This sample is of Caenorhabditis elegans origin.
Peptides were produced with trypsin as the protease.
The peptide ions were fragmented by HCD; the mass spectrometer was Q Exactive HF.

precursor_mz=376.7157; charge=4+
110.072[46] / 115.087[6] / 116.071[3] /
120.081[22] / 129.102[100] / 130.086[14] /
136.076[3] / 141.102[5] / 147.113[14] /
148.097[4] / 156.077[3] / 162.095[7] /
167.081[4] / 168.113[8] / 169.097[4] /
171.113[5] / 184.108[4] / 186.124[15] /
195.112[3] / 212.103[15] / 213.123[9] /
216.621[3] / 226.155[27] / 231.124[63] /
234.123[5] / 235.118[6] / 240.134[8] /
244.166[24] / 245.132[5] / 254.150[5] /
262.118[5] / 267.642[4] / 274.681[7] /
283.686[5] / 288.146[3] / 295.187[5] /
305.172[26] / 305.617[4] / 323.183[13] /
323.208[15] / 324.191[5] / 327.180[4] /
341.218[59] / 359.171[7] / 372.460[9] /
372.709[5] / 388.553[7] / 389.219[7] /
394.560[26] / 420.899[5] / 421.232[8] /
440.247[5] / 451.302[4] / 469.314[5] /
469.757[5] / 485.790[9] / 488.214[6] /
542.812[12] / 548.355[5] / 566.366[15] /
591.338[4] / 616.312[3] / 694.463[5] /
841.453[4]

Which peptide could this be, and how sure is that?
GKHPNFEKPKPPK [99%]

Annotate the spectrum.
110.072: imm(H), 120.081: imm(F), 129.102: y1-H2O, 130.086: y1-NH3, 147.113: y1, 162.095: b3²⁺, 168.113: b2-H2O, 169.097: b2-NH3, 171.113: y3²⁺, 184.108: internal-PN-CO, 186.124: b2, 195.112: internal-PP, 212.103: internal-PN, 226.155: y2-H2O, 234.123: internal-NF-CO, 235.118: internal-HP, 244.166: y2, 262.118: internal-NF, 267.642: b5²⁺, 283.686: y5²⁺, 295.187: a3, 305.172: b3-H2O, 323.183: b3, 323.208: y3-H2O, 341.218: y3, 359.171: internal-PNF, 372.460: precursor-NH3⁴⁺, 372.709: precursor-NH3⁴⁺ isotope, 388.553: b10³⁺, 394.560: y10³⁺, 420.899: b11³⁺, 421.232: b11³⁺ isotope, 440.247: y11³⁺, 451.302: y4-H2O, 469.314: y4, 485.790: y8²⁺, 488.214: internal-PNFE, 542.812: y9²⁺, 566.366: y5, 591.338: y10²⁺, 616.312: internal-PNFEK, 694.463: y6

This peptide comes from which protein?
Myosin-1 (myo-1, P02567), residues 557 to 569 (not unique: other genes encoding it, 2).

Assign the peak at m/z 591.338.
m/z 591.338, ion y10²⁺, the last 10 residues (PNFEKPKPPK), charge 2+.

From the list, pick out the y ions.
y1, y2, y3, y4, y5, y6, y8, y9, y10 and y11.